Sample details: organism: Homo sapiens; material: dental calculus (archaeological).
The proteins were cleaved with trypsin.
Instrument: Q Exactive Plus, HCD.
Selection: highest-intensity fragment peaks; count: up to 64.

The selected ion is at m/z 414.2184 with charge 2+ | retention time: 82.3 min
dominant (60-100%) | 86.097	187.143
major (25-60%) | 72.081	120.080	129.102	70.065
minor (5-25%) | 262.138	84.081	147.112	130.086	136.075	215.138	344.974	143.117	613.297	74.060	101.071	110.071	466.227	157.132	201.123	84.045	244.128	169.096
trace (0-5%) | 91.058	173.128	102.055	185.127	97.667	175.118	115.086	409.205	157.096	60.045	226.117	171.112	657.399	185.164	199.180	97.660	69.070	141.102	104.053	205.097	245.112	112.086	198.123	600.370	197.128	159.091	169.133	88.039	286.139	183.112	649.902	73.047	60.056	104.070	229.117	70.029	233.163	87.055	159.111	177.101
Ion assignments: a1 = 74.060, imm K-NH3 = 84.081, imm L/I = 86.097, imm D = 88.039, imm F = 120.080, y1-H2O = 129.102, y1-NH3 = 130.086, y1 = 147.112, int FG-CO = 177.101, a2 = 187.143, b2-H2O = 197.128, int FG = 205.097, b2 = 215.138, y2-H2O = 244.128, y2-NH3 = 245.112, y2 = 262.138, y3 = 409.205, y4 = 466.227, y5 = 613.297
Top candidate: TLFGFDK
Match probability: 0.95
Modifications: none
Monoisotopic mass: 826.4225 Da
Explained intensity: 59%
Cleavages seen: 5 of 6
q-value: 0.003